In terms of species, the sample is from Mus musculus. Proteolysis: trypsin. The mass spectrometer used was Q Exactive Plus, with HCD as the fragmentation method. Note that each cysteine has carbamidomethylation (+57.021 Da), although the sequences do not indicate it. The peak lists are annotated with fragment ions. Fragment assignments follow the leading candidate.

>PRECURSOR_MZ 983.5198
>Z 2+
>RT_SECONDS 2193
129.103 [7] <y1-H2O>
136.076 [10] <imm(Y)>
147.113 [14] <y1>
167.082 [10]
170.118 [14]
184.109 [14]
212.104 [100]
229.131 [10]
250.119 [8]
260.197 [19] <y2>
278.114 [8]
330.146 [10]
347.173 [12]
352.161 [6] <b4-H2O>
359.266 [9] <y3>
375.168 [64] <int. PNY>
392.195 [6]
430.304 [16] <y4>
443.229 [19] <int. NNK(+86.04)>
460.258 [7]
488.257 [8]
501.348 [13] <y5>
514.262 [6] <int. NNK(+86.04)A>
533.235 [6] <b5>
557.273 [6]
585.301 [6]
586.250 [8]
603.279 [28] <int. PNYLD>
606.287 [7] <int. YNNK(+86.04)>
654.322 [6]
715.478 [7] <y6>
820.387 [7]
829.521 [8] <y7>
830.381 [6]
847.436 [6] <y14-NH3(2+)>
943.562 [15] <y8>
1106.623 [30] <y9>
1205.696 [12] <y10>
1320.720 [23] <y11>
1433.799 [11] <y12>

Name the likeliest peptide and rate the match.
SAPNYLDVYNNK(+86.04)AAVLK, 90%

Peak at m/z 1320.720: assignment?
Assignment for m/z 1320.720: y11, i.e. the last 11 residues (DVYNNKAAVLK), charge 1+.

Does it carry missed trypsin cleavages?
No, none.

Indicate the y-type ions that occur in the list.
y1, y2, y3, y4, y5, y6, y7, y8, y9, y10, y11 and y12.